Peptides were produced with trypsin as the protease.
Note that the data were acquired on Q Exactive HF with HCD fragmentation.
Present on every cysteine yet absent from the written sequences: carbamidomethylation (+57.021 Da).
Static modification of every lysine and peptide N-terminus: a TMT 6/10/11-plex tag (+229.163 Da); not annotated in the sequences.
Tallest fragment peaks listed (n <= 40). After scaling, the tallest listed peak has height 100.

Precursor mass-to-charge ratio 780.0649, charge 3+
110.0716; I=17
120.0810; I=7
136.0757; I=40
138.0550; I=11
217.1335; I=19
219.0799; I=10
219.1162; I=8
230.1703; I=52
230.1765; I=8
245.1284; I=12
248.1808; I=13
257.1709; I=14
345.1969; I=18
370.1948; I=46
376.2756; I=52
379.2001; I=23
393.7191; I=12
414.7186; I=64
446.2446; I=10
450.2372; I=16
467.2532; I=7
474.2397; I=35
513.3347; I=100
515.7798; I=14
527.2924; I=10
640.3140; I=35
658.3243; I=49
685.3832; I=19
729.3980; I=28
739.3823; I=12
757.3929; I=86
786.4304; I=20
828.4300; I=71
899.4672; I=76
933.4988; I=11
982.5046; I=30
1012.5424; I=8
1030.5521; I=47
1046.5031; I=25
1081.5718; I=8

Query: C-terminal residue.
Lysine, i.e. K.

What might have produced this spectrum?
* DEPSVAAM(ox)VYPFTGDHK, probability 99%

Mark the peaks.
110.0716 -> imm. H | 120.0810 -> imm. F | 136.0757 -> imm. Y | 217.1335 -> int. PF-CO | 219.0799 -> int. AM(ox) | 230.1703 -> intact tag | 245.1284 -> int. PF | 257.1709 -> y2²⁺ | 345.1969 -> b1 | 376.2756 -> y1 | 393.7191 -> y5²⁺ | 446.2446 -> a2 | 467.2532 -> y6²⁺ | 474.2397 -> b2 | 513.3347 -> y2 | 515.7798 -> y7²⁺ | 640.3140 -> b4-H2O | 658.3243 -> b4 | 685.3832 -> y4 | 729.3980 -> a5 | 739.3823 -> b5-H2O | 757.3929 -> b5 | 786.4304 -> y5 | 828.4300 -> b6 | 899.4672 -> b7 | 933.4988 -> y6 | 982.5046 -> b8-CH4SO | 1012.5424 -> y7-H2O | 1030.5521 -> y7 | 1046.5031 -> b8 | 1081.5718 -> b9-CH4SO

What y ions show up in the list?
y1, y2, y4, y5, y6 and y7.